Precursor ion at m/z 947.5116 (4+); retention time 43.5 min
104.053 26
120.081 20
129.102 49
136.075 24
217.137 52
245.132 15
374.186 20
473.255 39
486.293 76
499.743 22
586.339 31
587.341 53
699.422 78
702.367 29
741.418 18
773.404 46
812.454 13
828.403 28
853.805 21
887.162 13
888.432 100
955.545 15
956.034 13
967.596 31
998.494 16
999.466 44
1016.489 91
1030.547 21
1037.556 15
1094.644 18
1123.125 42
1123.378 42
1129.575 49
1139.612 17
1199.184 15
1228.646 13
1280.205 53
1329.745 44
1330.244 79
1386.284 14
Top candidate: MNKVLIPTKLSDVAANTLKTAGYEVIQDADTPLEK
Estimated probability: 0.90
Other possibilities: n/a
Theoretical neutral mass: 3786.0125 Da
Precursor mass error: +1.3 ppm
Cleavages seen: 13 of 34
Protein: D-3-phosphoglycerate dehydrogenase (Amuc_0705, B2UQ07)
Protein's organism: Akkermansia muciniphila
Neutral mass: 3786.017 Da
Order not shown by the fragments: M1-K3, P7-L18, K19-E24, P32-K35
What each peak is: {"y4": 486.293, "y5": 587.341, "y6": 702.367, "y7": 773.404, "y8": 888.432, "y9": 1016.489, "y10": 1129.575, "y11": 1228.646, "b3": 374.186, "b4": 473.255, "b5": 586.339, "b6": 699.422, "b18 2+": 955.545, "b24 2+": 1280.205, "b24 3+": 853.805, "b25 2+": 1329.745, "b26 2+": 1386.284, "y1-H2O": 129.102, "y9-NH3": 999.466, "y9-H2O 2+": 499.743, "imm M": 104.053, "imm Y": 136.075, "b25 2+ M+1": 1330.244}

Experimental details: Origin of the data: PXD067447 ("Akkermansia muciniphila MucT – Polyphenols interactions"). The sample is from Akkermansia muciniphila ATCC BAA-835. Experimental condition: strain: MucT (ATCC BAA-835); material: cells; medium: basal medium; treatment: vehicle control; time: 21 h. The digestion used trypsin. The instrument in this experiment was Orbitrap Exploris 480; ions were fragmented by HCD.